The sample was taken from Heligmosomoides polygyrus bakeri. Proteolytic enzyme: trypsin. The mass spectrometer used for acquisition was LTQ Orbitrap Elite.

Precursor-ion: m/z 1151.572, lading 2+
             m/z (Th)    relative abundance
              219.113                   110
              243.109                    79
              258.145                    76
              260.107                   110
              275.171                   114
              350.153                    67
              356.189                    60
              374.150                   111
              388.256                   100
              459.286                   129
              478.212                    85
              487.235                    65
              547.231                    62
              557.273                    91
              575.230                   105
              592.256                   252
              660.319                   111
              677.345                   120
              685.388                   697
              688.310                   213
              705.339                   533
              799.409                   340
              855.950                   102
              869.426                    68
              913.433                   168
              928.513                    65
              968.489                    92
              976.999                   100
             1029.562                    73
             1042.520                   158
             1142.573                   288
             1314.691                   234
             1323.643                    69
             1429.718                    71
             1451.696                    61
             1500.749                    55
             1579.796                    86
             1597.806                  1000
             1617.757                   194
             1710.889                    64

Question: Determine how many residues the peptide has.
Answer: The peptide has 21 residues.

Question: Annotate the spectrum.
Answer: 219.113 = b2; 243.109 = int QN; 258.145 = y2-NH3; 260.107 = int MQ; 275.171 = y2; 350.153 = b3; 374.150 = int MQN; 388.256 = y3; 478.212 = b4; 487.235 = int MQNL; 575.230 = b5-NH3; 592.256 = b5; 677.345 = a6; 685.388 = y6; 688.310 = b6-NH3; 705.339 = b6; 799.409 = y15++; 855.950 = y16++; 913.433 = b17-H2O++; 928.513 = y8; 968.489 = y18-NH3++; 976.999 = y18++; 1029.562 = y9; 1042.520 = y19++; 1142.573 = prec-H2O++; 1314.691 = y12; 1429.718 = y13; 1500.749 = y14; 1579.796 = y15-H2O; 1597.806 = y15; 1617.757 = b15; 1710.889 = y16

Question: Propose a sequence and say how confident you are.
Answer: AFMQNLPADGDLTKDPEALQK (secure, 99%)

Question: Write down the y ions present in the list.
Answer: y2, y3, y6, y8, y9, y12, y13, y14, y15, y16, y18 and y19.